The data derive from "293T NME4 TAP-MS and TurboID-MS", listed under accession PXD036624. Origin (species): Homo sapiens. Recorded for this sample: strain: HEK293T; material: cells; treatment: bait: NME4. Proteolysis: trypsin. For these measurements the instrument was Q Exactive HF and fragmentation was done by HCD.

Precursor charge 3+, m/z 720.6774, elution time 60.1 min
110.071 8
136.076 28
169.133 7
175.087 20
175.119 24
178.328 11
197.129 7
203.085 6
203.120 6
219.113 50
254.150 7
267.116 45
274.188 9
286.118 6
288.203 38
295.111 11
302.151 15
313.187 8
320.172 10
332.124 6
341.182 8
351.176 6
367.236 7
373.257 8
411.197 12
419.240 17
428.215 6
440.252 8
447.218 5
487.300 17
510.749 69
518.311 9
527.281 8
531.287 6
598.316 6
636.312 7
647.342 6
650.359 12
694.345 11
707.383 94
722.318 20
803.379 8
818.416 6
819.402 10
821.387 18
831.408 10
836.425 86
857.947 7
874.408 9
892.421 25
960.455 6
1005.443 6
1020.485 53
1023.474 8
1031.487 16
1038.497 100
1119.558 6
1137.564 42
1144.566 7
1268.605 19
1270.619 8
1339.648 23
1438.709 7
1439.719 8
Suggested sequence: YMSSGPVVAMVW[Oxidation]EGYNVVR, 0.99
Mods: oxidation on W12; Molecular formula: C97H146N24O28S2; Cleavages seen: 13 of 18; Source protein: Nucleoside diphosphate kinase, mitochondrial (NME4, O00746); Residues: 100-118; Measured neutral mass: 2159.010 Da; Stretches of unproven order: Y1-M2, S3-V7
Assigned peaks: {"136.076": "imm Y", "169.133": "internal PV-CO", "175.119": "y(1)", "197.129": "internal PV", "203.085": "internal AM", "254.150": "internal GPV", "267.116": "a(2)", "274.188": "y(2)", "295.111": "b(2)", "302.151": "internal VW[Oxidation]", "313.187": "internal NVV", "332.124": "internal W[Oxidation]E", "341.182": "internal SGPV", "367.236": "internal PVVA", "373.257": "y(3)", "487.300": "y(4)", "510.749": "y(8)-H2O++", "650.359": "y(5)", "707.383": "y(6)", "722.318": "b(7)", "803.379": "b(8)-H2O", "818.416": "y(7)-H2O", "819.402": "y(7)-NH3", "821.387": "b(8)", "836.425": "y(7)", "874.408": "b(9)-H2O", "892.421": "b(9)", "1005.443": "b(10)-H2O", "1020.485": "y(8)-H2O", "1023.474": "b(10)", "1038.497": "y(8)", "1119.558": "y(9)-H2O", "1137.564": "y(9)", "1268.605": "y(10)", "1339.648": "y(11)", "1438.709": "y(12)", "1439.719": "y(12) M+1"}